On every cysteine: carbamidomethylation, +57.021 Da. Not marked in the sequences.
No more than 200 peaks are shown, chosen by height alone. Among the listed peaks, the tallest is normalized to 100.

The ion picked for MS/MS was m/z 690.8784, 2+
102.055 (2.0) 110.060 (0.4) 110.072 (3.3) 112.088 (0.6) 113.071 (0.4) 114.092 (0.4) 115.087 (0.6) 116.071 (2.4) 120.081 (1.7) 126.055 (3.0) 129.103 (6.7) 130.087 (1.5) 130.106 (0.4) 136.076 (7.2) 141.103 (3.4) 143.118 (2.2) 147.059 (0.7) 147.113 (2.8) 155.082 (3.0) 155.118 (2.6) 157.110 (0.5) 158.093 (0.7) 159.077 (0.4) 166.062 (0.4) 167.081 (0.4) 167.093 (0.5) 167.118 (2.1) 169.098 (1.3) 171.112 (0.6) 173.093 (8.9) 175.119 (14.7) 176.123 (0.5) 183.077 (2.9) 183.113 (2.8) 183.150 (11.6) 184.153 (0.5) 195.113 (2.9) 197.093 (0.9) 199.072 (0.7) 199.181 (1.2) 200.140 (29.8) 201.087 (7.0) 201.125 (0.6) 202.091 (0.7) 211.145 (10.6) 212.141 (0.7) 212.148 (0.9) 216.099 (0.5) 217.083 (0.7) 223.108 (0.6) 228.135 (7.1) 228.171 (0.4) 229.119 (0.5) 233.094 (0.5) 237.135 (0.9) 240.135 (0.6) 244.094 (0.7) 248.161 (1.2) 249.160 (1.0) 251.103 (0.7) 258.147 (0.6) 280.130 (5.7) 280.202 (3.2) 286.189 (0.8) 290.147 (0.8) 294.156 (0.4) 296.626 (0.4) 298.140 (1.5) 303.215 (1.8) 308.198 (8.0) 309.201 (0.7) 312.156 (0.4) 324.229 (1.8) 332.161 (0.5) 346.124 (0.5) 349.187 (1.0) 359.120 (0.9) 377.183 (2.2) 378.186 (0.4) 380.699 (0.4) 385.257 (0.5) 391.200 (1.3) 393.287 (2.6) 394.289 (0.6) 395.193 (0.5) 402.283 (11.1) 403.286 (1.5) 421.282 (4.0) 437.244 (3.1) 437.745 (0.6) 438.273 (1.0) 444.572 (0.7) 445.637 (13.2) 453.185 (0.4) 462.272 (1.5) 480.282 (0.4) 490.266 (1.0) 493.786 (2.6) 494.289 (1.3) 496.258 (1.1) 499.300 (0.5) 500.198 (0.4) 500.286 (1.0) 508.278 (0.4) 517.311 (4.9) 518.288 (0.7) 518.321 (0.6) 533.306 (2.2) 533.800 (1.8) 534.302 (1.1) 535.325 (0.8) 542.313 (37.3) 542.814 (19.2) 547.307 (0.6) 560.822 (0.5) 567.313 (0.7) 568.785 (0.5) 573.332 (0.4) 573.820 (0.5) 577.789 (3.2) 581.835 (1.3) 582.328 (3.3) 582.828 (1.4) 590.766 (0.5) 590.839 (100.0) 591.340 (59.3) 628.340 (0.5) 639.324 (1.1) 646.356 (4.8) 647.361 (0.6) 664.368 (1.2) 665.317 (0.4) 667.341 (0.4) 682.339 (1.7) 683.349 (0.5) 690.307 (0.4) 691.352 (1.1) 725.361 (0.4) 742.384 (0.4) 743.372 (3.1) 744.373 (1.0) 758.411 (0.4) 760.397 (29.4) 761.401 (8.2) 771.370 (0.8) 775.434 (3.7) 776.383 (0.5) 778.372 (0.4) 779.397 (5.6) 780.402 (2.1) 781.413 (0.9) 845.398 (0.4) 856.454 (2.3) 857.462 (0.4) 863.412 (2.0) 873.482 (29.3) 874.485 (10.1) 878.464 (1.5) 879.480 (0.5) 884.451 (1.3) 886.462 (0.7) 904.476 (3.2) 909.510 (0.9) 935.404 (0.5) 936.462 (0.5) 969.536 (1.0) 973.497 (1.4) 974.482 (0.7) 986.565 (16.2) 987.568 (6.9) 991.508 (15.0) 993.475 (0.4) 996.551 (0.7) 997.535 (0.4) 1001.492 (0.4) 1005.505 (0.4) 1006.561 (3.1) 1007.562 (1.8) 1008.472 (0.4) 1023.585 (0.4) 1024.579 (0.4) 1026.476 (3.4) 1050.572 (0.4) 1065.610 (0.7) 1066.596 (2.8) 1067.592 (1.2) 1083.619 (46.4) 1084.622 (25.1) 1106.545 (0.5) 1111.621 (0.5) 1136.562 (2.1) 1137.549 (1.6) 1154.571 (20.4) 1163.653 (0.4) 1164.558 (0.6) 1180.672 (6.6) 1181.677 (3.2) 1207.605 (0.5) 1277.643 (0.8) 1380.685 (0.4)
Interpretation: EAPPLINEDVKR
P(correct): 0.99
Mods: none | Calculated monoisotopic mass: 1379.7409 Da | Explained intensity: 77% | Bonds covered: 10 of 11 | Species: Homo sapiens | Measured neutral mass: 1379.742 Da | Order not fixed by the main ion series: E1-A2
Peak identities: 590.839 y10^2 | 591.340 y10^2 iso1 | 1083.619 y9 | 542.313 y9^2 | 200.140 int IN-CO | 760.397 y6 | 873.482 y7 | 1084.622 y9 iso1 | 542.814 y9^2 iso1 | 986.565 y8 | 175.119 y1 | 183.150 int PL-CO | 402.283 y3 | 211.145 int PL | 874.485 y7 iso1 | 173.093 a2 | 761.401 y6 iso1 | 308.198 int PPL | 228.135 int IN | 201.087 b2 | 987.568 y8 iso1 | 1180.672 y10 | 280.130 b3-H2O | 517.311 y4 | 646.356 y5 | 421.282 int PPLI | 141.103 int AP-CO | 582.328 y10-NH3^2 | 1181.677 y10 iso1 | 743.372 y6-NH3 | 437.244 y7^2 | 195.113 int PP | 183.077 b2-H2O | 1066.596 y9-NH3 | 493.786 y8^2 | 856.454 y7-NH3 | 533.306 y9-H2O^2 | 377.183 b4-H2O | 167.118 int PP-CO | 102.055 a1 | 303.215 y2 | 324.229 int PLI | 533.800 y9-NH3^2 | 682.339 int PLINED | 403.286 y3 iso1 | 298.140 b3 | 582.828 y10-NH3^2 iso1 | 494.289 y8^2 iso1 | 581.835 y10-H2O^2 | 169.098 int AP | 664.368 int PPLINE | 1067.592 y9-NH3 iso1 | 534.302 y9-NH3^2 iso1 | 969.536 y8-NH3 | 500.286 y4-NH3 | 744.373 y6-NH3 iso1 | 490.266 b5-H2O | 438.273 int PLIN | 212.148 int PL iso1 | 359.120 int NED | 286.189 y2-NH3 | 535.325 int PPLIN | 202.091 b2 iso1 | 158.093 y1-NH3 | 1065.610 y9-H2O | 567.313 int PLINE | 309.201 int PPL iso1 | 244.094 int NE | 647.361 y5 iso1 | 437.745 y7^2 iso1 | 112.088 Imm-R-NH3 | 628.340 y5-H2O | 395.193 b4 | 216.099 int NE-CO | 176.123 y1 iso1 | 184.153 int PL-CO iso1 | 499.300 y4-H2O | 157.110 y1-H2O | 683.349 int PLINED iso1 | 385.257 y3-NH3 | 228.171 int VK | 378.186 b4-H2O iso1 | 380.699 y6^2 | 480.282 a5 | 857.462 y7-NH3 iso1 | 508.278 b5 | 742.384 y6-H2O | 1163.653 y10-NH3

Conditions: The origin of the sample is Homo sapiens. Sample conditions: clinical group: histologically normal; time: fetal; material: placenta; extract: SDS-PAGE gel protein fractionation; method: gel fractionation, LTQ Orbitrap Velos; fraction: 09. Fragmentation technique: HCD.